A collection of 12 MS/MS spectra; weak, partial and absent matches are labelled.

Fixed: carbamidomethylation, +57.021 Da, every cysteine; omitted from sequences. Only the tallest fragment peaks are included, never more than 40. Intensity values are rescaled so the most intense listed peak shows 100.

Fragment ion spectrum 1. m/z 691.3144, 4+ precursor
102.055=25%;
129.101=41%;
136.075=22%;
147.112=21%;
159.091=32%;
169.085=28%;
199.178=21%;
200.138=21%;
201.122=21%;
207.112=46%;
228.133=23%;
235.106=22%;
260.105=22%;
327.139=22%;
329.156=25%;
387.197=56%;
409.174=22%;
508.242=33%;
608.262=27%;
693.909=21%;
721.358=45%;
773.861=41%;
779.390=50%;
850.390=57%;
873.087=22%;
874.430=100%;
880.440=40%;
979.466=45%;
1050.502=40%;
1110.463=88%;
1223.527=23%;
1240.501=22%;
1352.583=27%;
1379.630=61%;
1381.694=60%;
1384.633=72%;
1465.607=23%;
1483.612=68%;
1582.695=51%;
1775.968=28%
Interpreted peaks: y1 147.112 | y3 409.174 | y4 508.242 | y7 779.390 | y8 880.440 | b7 850.390 | b10 1240.501 | b12 1483.612 | b13 1582.695 | y1-H2O 129.101 | b12-H2O 1465.607 | imm E 102.055 | imm W 159.091
Proposed sequence: AK(cr)HTQESCETWGVNGETGTLVDM(ox)K
Confidence in the match: unlikely

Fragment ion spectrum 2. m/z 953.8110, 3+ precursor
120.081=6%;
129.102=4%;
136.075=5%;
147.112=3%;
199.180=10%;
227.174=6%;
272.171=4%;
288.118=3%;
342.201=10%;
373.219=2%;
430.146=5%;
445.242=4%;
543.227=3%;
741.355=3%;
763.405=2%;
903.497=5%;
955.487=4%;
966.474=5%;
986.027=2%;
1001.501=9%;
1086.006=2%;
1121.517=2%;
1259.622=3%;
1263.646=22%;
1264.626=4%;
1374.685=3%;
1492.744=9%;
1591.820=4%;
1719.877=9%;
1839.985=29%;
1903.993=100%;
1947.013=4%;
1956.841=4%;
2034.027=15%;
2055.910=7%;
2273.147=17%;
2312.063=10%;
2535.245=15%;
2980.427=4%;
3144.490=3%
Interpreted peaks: y2 272.171 | y3 373.219 | y8 966.474 | y11 1263.646 | y13 1492.744 | y14 1591.820 | y15 1719.877 | y17 1947.013 | y18 2034.027 | y22^2+ 1259.622 | b2 227.174 | b3 342.201 | y12-NH3 1374.685 | y21-H3PO4 2273.147 | y23-H3PO4 2535.245 | a2 199.180 | imm F 120.081
Proposed sequence: LLDFGS(ph)LSNLQVTQPTVGM(ox)NFKTPR
Confidence in the match: likely
Close rivals: LLDFGSLS(ph)NLQVTQPTVGM(ox)NFKTPR (unlikely)

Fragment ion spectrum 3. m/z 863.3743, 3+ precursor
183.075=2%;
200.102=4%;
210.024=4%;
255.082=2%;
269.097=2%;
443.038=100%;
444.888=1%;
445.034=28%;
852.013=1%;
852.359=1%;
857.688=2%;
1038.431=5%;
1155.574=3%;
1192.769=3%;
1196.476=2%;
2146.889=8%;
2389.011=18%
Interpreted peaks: y21^2+ 1038.431 | y22 2146.889 | y25 2389.011 | b2 200.102 | b2-NH3 183.075 | precursor-NH3^3+ 857.688
Proposed sequence: AQGGQASEEGADRN(deam)GGPGEDAAEGQTK
Confidence in the match: possible

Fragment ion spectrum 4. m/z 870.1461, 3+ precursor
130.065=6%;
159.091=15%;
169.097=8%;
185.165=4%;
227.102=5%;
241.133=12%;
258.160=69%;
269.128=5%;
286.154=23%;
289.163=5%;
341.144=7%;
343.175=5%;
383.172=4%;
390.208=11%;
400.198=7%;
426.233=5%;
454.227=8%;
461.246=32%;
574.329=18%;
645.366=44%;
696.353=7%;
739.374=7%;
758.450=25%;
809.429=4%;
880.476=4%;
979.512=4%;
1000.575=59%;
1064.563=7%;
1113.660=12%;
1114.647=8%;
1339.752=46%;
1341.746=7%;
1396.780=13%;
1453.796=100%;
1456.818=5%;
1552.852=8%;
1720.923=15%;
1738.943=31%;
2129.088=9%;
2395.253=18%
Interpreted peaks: y17^2+ 979.512 | y19^2+ 1064.563 | y22 2395.253 | a2 185.165
Proposed sequence: VLPAVGISYVVYENMKQTLGVAQK picked at isotope +1
Confidence in the match: possible
Close rivals: LISEQLQQLHLGNHSRPASRAPR (unlikely)

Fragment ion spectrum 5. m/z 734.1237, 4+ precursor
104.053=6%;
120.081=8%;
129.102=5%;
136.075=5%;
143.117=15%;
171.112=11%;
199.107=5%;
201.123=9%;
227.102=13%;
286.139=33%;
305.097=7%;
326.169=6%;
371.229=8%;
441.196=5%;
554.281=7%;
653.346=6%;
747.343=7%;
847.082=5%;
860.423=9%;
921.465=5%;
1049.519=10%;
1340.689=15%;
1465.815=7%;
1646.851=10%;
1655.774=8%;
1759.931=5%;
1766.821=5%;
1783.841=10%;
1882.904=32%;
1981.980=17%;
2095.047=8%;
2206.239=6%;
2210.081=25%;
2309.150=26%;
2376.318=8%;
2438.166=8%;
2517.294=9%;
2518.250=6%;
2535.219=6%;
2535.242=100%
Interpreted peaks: none made
Proposed sequence: none found

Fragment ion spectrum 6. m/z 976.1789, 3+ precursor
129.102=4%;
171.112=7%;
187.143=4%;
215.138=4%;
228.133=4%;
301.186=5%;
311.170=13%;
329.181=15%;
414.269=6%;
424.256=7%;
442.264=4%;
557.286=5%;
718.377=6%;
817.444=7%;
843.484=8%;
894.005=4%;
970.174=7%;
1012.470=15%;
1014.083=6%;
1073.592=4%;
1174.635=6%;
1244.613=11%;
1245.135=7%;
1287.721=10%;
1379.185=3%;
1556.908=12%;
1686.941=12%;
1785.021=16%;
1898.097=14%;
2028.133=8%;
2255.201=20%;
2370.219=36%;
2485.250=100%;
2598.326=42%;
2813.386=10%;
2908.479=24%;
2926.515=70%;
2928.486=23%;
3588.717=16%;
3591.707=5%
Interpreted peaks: none made
Proposed sequence: unknown

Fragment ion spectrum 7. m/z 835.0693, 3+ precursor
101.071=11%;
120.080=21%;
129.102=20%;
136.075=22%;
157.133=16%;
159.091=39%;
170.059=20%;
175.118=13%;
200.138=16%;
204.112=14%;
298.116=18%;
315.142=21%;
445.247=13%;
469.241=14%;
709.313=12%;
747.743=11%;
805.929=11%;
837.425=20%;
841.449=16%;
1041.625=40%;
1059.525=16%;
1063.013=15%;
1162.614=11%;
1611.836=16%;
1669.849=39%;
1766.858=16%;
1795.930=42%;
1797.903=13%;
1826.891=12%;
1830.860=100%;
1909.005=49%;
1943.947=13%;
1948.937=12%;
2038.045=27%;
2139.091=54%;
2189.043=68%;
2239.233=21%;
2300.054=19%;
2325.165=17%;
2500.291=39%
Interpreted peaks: none made
Proposed sequence: not identified

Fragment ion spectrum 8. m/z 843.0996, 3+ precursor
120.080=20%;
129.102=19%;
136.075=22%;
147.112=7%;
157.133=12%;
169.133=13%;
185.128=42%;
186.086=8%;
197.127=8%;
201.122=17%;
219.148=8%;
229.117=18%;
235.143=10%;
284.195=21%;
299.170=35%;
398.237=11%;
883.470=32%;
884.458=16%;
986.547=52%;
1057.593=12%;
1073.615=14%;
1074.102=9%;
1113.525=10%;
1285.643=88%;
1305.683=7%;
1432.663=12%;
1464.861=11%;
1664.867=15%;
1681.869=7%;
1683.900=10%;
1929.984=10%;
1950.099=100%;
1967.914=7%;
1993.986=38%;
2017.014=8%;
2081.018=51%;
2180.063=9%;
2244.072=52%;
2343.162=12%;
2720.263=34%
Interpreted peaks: none made
Proposed sequence: not identified

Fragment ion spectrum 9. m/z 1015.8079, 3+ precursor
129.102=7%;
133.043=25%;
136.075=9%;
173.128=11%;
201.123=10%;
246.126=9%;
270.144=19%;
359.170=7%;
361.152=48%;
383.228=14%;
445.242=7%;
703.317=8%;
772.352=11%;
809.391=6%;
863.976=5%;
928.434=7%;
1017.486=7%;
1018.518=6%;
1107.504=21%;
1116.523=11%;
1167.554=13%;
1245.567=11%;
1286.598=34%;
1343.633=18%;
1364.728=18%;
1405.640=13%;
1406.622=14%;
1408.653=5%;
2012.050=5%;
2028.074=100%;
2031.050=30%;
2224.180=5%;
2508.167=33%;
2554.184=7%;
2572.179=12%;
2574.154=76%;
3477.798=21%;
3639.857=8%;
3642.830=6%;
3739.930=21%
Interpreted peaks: none made
Proposed sequence: no peptide assigned

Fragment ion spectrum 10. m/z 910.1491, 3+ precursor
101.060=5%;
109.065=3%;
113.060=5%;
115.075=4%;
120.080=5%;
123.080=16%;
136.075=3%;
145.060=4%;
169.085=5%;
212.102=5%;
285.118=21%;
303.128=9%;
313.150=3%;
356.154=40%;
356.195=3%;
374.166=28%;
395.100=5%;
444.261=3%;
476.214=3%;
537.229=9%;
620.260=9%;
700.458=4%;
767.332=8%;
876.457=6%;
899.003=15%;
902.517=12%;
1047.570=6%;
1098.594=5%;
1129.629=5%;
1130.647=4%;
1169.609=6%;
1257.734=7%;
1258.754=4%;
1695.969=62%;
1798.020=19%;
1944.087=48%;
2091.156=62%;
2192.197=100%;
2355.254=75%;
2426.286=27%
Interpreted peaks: y6 700.458 | y8 902.517 | y11 1257.734 | y15 1695.969 | y16^2+ 899.003 | y17 1944.087 | y18 2091.156 | y19 2192.197 | y20 2355.254 | y21 2426.286 | b1 145.060 | b3 303.128 | b4 374.166 | b5 537.229 | y20-NH3^2+ 1169.609 | b3-H2O 285.118 | b4-H2O 356.154 | b6-H2O 620.260 | b7-H2O 767.332 | int. PN 212.102 | int. TPN 313.150 | imm F 120.080 | imm Y 136.075
Proposed sequence: (carb)-TGTAYTFFTPNNIKQVSDLISVLR
Confidence in the match: possible

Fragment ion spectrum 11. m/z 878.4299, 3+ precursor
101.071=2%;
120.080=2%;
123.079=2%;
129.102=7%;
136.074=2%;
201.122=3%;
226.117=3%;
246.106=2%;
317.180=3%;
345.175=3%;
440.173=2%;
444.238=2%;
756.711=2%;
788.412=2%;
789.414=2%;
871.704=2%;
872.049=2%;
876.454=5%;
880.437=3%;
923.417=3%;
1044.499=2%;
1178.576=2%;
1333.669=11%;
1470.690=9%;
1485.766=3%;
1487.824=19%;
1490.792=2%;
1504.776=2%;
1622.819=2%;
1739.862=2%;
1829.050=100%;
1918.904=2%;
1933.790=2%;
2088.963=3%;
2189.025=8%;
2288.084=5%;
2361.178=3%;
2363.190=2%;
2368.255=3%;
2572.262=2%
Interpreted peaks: y12 1470.690 | y15 1739.862 | y18^2+ 1044.499 | y19 2189.025 | y20 2288.084 | b3 246.106 | b4 345.175 | b5 444.238 | y1-H2O 129.102 | y7-H2O 880.437 | a4 317.180 | imm Q 101.071 | imm Y 136.074
Proposed sequence: TSGVVTSCTGVLPQLSM(ox)VKYNCSK picked at isotope +1
Confidence in the match: probable
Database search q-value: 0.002

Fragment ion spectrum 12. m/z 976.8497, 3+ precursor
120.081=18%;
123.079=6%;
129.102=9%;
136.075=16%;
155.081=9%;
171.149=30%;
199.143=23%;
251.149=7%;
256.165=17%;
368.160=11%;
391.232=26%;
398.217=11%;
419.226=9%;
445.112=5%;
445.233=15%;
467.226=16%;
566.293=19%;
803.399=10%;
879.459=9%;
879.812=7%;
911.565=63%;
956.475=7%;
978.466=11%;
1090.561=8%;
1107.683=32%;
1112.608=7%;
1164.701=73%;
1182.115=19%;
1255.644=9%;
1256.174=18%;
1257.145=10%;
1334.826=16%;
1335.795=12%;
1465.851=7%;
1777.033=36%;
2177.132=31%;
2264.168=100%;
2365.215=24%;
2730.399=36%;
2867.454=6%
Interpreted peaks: none made
Proposed sequence: no peptide assigned

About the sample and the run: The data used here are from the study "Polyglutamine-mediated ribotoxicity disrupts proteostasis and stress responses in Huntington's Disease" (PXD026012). The study's record names Homo sapiens and Mus musculus. Proteins were digested with trypsin. Fragments with a clear isotope pattern were recalculated as singly charged ions.